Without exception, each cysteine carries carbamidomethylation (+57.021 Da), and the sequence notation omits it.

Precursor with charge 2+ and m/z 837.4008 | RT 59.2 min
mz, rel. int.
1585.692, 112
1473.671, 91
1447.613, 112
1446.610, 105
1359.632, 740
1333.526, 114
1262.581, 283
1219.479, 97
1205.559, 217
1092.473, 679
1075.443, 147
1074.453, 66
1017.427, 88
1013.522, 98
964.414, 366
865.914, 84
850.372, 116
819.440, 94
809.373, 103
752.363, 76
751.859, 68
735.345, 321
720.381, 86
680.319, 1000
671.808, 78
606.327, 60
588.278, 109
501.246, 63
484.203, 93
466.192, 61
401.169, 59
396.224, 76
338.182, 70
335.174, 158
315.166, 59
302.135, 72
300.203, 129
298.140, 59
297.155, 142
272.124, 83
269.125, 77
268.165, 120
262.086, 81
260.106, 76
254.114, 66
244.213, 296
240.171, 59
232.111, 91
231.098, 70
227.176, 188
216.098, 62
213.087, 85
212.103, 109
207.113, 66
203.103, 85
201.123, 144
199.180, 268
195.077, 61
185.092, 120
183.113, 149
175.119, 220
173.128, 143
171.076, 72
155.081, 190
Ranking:
- VTNPGIQNDFSYYR (prob. 0.99)
Mods: none
Elemental formula: C75H108N20O24
Error: +1.5 ppm
Matched intensity: 61%
Precursor neutral mass: 1672.787 Da
Order taken from the database: V1-T2
What each peak is: y11(2+) at 680.319, y11 at 1359.632, y8 at 1092.473, y7 at 964.414, y5 at 735.345, y10 at 1262.581, y1 at 175.119, y9 at 1205.559, internal PG at 155.081, b2-H2O at 183.113, y8-NH3 at 1075.443, b2 at 201.123, a2 at 173.128, b3-H2O at 297.155, internal PGI at 268.165, y6 at 850.372, y4 at 588.278, internal NP at 212.103, y12 at 1473.671, y11-NH3(2+) at 671.808, internal NPG at 269.125, internal PGIQ at 396.224, y2 at 338.182, y3 at 501.246, internal TN at 216.098, b3 at 315.166, b3-NH3 at 298.140
Looks chimeric with: ETSTTCVLDGNNGFGHVNGTIGMK [z=3] - b2 at 231.098, y3 at 335.174, y6 at 606.327, y8 at 819.440, y10 at 1013.522

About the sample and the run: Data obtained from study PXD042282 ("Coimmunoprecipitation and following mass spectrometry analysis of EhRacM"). The sample derives from Entamoeba histolytica HM-1:IMSS. Recorded for this sample: strain: HM-1:IMSS; material: trophozoites; genotype: empty vector (pEhEx-HA mock); treatment: DSP crosslinking; medium: BIS medium; extract: anti-HA co-immunoprecipitation eluate. The proteins underwent trypsin digestion. Instrument for these spectra: Orbitrap Fusion Lumos.